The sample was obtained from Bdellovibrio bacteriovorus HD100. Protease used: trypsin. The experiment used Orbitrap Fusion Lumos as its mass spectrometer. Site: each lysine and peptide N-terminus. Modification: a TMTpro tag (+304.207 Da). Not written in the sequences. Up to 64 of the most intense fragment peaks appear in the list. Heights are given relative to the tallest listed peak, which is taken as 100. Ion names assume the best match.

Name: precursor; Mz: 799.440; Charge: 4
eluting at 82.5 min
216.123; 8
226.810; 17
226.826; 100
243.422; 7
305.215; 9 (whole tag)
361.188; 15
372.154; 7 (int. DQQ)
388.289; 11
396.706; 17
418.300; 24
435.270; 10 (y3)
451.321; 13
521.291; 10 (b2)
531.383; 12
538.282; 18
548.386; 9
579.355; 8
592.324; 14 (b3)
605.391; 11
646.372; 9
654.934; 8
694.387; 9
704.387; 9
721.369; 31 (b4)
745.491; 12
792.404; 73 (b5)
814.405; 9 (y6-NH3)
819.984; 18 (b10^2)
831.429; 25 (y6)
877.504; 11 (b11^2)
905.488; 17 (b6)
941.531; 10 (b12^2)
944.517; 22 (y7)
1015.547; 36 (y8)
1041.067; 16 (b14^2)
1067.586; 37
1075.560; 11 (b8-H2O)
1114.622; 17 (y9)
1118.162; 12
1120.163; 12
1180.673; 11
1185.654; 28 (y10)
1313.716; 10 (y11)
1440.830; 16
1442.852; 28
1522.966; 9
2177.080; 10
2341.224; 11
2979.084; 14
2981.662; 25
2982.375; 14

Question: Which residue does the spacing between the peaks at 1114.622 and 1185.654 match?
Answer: Taking the difference yields 71.032, in agreement with alanine (A), residue mass 71.037.

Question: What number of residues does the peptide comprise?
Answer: Its length is 23 residues.

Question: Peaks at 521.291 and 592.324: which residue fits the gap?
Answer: Observed difference: 71.033. Matching residue: alanine (A). Residue mass: 71.037.

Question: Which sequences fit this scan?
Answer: TDAEALTSLKDQQAVAIQMHFLR
Probability: 0.99

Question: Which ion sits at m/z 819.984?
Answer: At m/z 819.984 the ion is b10^2, which denotes the first 10 residues (TDAEALTSLK), charge 2+.

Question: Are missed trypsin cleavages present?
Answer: 1 (after K10).